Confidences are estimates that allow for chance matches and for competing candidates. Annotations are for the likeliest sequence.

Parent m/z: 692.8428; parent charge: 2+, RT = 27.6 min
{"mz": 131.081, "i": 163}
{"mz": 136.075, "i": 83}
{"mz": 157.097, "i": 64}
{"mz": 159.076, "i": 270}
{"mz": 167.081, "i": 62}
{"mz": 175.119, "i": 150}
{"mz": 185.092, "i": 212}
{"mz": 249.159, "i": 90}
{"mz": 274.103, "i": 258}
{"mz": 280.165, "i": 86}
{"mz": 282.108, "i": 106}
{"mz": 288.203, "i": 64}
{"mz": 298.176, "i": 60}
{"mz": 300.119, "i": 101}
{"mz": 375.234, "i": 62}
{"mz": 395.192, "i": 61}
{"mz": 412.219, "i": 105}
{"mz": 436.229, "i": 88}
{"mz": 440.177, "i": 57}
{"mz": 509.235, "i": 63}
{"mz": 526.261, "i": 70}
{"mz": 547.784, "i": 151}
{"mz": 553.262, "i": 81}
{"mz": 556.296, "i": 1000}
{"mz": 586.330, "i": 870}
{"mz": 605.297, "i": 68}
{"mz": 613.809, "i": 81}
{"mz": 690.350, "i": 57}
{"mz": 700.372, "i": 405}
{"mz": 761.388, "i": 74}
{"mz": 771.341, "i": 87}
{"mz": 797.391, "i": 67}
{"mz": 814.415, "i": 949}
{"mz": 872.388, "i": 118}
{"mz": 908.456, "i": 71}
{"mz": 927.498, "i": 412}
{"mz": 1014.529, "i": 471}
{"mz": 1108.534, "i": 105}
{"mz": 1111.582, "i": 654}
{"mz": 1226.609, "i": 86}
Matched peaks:
  131.081 a2+
  157.097 internal PS-CO
  159.076 b2+
  167.081 internal PS-H2O
  175.119 y1+
  185.092 internal PS
  274.103 b3+
  280.165 internal PSL-H2O
  282.108 internal DPS-H2O
  288.203 y2+
  298.176 internal PSL
  300.119 internal DPS
  375.234 y3+
  412.219 internal PSLN
  440.177 b5-H2O+
  526.261 internal PSLNN
  547.784 y10-NH3++
  553.262 b6-H2O+
  556.296 y10++
  586.330 y5+
  605.297 y11-NH3++
  613.809 y11++
  700.372 y6+
  797.391 y7-NH3+
  814.415 y7+
  927.498 y8+
  1014.529 y9+
  1111.582 y10+
  1226.609 y11+
Rank 1: SADPSLNNPNSIR
Probability correct: 99%
Monoisotopic mass: 1383.6743 Da | Precursor error: -2.3 ppm | Cleavages seen: 10 of 12 | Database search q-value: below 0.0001 | Order not shown by the fragments: S1-A2, P9-N10

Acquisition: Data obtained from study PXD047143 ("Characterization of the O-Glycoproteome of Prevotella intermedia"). The sample was taken from Prevotella intermedia ATCC 25611 = DSM 20706. Sample details: strain: ATCC 25611. Proteins were cut into peptides with trypsin. Mass spectrometer used: Orbitrap Fusion Lumos.